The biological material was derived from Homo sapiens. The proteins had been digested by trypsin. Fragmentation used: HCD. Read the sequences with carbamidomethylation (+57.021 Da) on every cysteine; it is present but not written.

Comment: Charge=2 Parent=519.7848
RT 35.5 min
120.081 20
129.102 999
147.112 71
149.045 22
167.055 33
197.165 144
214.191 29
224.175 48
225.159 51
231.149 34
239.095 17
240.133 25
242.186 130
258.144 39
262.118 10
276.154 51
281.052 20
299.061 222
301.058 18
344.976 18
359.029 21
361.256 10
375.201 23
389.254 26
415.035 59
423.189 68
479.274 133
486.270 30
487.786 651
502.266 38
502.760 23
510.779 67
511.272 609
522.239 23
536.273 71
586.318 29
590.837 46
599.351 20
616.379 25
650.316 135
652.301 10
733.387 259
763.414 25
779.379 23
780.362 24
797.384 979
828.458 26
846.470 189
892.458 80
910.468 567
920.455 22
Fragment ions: 120.08 immonium F | 129.10 y1-H2O | 147.11 y1 | 214.19 a2 | 224.18 b2-H2O | 225.16 b2-NH3 | 242.19 b2 | 258.14 y2-H2O | 262.12 internal-FN | 276.15 y2 | 361.26 a3 | 375.20 internal-IFN | 389.25 b3 | 423.19 y3 | 486.27 b4-NH3 | 487.79 precursor-CH4SO++ | 510.78 precursor-H2O++ | 511.27 precursor-NH3++ | 522.24 internal-FNLM(+15.99) | 536.27 y4 | 586.32 y5-CH4SO | 599.35 b5-NH3 | 616.38 b5 | 650.32 y5 | 733.39 y6-CH4SO | 763.41 b6 | 779.38 y6-H2O | 780.36 y6-NH3 | 797.38 y6 | 828.46 b7-CH4SO | 846.47 y7-CH4SO | 892.46 b7 | 910.47 y7
Proposed peptide: KIFNLM(+15.99)EK (prob. 99%)
Monoisotopic mass: 1037.5580 Da
Error: -2.8 ppm
Bonds covered: 7 of 7
Neutral mass: 1037.555 Da